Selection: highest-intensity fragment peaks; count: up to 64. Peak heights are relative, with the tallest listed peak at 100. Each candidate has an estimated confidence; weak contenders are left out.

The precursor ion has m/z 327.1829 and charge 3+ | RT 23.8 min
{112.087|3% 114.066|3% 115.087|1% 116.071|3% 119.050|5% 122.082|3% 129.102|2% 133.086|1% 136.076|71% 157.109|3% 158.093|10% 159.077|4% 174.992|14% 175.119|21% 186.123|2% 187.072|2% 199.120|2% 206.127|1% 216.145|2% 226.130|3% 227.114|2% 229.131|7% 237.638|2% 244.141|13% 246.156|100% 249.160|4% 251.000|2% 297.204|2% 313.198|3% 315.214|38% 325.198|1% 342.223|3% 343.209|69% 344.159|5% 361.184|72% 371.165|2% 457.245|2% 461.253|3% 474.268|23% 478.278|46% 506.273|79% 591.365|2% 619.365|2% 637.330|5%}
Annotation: 175.119 -> y1 +R, 246.156 -> y2 +A, 361.184 -> y3 +D, 474.268 -> y4 +I, 237.638 -> y4^2+, 637.330 -> y5 +Y, 244.141 -> b2 +RS, 343.209 -> b3 +V, 506.273 -> b4 +Y, 157.109 -> y1-H2O, 158.093 -> y1-NH3, 229.131 -> y2-NH3, 344.159 -> y3-NH3, 457.245 -> y4-NH3, 226.130 -> b2-H2O, 227.114 -> b2-NH3, 325.198 -> b3-H2O, 216.145 -> a2, 315.214 -> a3, 478.278 -> a4, 159.077 -> DA-CO internal, 187.072 -> DA internal, 112.087 -> imm(R-NH3), 136.076 -> imm(Y)
Best match: RSVYIDAR (prob. 99%)
PTMs: none; Chemical formula: C42H70N14O13; Calculated mass: 978.5247 Da; Intensity explained: 91%; Taxon: Homo sapiens; Stretches of unproven order: R1-S2

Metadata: The biological material was derived from Homo sapiens. Proteins were cut into peptides with trypsin. The fragments were produced by HCD.